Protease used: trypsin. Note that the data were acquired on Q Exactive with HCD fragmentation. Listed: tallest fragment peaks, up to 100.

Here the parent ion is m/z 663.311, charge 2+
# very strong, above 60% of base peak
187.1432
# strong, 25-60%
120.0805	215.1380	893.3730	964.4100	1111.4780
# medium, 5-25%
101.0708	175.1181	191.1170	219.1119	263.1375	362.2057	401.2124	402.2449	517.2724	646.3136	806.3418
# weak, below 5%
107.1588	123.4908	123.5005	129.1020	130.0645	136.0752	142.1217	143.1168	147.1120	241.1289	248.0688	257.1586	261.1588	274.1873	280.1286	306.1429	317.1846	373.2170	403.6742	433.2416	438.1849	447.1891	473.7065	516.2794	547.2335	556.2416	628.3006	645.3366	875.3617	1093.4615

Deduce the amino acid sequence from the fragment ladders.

The uncharged mass of the precursor at m/z 663.311 (2+) is 1324.607 Da.

y ions: C-terminus first, starting mass water plus a proton (19.018):
y1 175.1181: +156.1003 = R
y2 274.1873: +99.0692 = V
y(n) 402.2449: +128.0576 = possibly Q, or A + G (order not shown)
y(n) 517.2724: +115.0275 = D
y(n) 646.3136: +129.0412 = E
y(n) 806.3418: +160.0282 = C(+57.02)
y(n) 893.3730: +87.0312 = S
y(n) 964.4100: +71.0370 = A
y(n) 1111.4780: +147.0680 = F
Last y ion to whole peptide (MH+): 214.14 = possibly L/I + T (order not shown)

b series, N-terminal residue first, counted from a proton (1.007):
b2 215.1380: +214.1307 = possibly L/I + T (order not shown)
b3 362.2057: +147.0677 = F
b4 433.2416: +71.0359 = A

From these steps alone: [214.1307]FASC[Carbamidomethyl]ED[128.0576]VR.

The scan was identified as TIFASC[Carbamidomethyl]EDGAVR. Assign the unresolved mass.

214.1307: TI, 214.132 by calculation
128.0576: GA, 128.059 by calculation
Peptide mass: 1324.608 Da (calculated).

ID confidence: 0.99
Fragment assignments: 120.08 (F immonium) | 175.12 (y1) | 187.14 (a2) | 191.12 (int. FA-CO) | 215.14 (b2) | 219.11 (int. FA) | 248.07 (int. SC[Carbamidomethyl]) | 257.16 (y2-NH3) | 261.16 (int. IF) | 274.19 (y2) | 306.14 (int. FAS) | 362.21 (b3) | 402.24 (y4) | 403.67 (y7^2) | 433.24 (b4) | 438.18 (y8-H2O^2) | 447.19 (y8^2) | 473.71 (y9-H2O^2) | 517.27 (y5) | 547.23 (y10-H2O^2) | 556.24 (y10^2) | 628.30 (y6-H2O) | 646.31 (y6) | 806.34 (y7) | 875.36 (y8-H2O) | 893.37 (y8) | 964.41 (y9) | 1093.46 (y10-H2O) | 1111.48 (y10)